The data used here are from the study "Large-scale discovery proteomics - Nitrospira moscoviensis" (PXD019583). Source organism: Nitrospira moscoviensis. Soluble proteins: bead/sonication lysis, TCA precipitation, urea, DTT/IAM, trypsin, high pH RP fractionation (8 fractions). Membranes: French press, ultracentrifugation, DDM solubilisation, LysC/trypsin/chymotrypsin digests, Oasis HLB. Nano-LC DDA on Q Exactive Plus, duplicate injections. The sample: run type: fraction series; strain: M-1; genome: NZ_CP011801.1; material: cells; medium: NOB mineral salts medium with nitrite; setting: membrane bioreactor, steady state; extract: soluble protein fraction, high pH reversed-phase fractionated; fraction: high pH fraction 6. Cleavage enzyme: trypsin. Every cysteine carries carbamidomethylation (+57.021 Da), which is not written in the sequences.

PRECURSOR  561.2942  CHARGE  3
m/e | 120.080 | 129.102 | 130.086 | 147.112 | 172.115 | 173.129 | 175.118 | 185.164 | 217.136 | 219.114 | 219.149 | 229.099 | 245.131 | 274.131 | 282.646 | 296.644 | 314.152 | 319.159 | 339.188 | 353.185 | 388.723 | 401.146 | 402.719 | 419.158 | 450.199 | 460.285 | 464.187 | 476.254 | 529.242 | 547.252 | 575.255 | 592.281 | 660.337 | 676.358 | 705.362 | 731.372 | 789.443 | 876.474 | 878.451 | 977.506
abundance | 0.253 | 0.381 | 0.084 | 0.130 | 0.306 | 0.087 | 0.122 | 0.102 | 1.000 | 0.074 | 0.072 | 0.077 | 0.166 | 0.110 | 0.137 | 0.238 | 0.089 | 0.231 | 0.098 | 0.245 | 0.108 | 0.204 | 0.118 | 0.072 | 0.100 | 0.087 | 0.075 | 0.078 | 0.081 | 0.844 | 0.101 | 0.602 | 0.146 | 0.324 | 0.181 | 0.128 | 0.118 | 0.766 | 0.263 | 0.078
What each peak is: F immonium = 120.080 | y1-H2O = 129.102 | y1-NH3 = 130.086 | y1 = 147.112 | internal FA = 219.114 | internal PM = 229.099 | y5++ = 274.131 | b6++ = 296.644 | y3 = 319.159 | b7++ = 353.185 | internal PMGD = 401.146 | b8++ = 402.719 | y4 = 450.199 | b9++ = 476.254 | y5-H2O = 529.242 | y5 = 547.252 | b6-NH3 = 575.255 | b6 = 592.281 | y6 = 660.337 | b7 = 705.362 | y7 = 731.372 | y9 = 977.506
Interpretation: KGPDGHLVFALPMGDK (prob. 0.99)
PTMs: none
Formula: C76H120N20O21S
Calculated mass: 1680.8658 Da
Precursor mass error: -3.0 ppm
Explained intensity: 53%
Bond coverage: 9 of 15
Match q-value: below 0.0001
Taxon: Nitrospira moscoviensis